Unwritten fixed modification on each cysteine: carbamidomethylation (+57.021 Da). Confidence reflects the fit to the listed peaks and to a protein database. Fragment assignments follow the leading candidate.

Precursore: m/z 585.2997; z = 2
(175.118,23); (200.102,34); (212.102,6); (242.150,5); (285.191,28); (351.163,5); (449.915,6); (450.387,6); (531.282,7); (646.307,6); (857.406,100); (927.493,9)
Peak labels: {"y1 +R": 175.118, "y4 +NIE": 531.282, "y5 +D": 646.307, "y7 +PN": 857.406, "b3 +AAG": 200.102, "int. PN": 212.102, "int. AGI": 242.150}
Hits:
  AAGIPNDNIER [confident]
Modified residues: none
Bond coverage: 5 of 10
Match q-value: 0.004

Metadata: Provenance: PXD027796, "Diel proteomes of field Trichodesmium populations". Experimental condition: organism: Trichodesmium; material: colonies of mixed morphology; setting: open ocean surface, subtropical Atlantic; extract: SDS protein extract, tryptic digest. The digest was prepared with trypsin. The measurements were made on Q Exactive HF.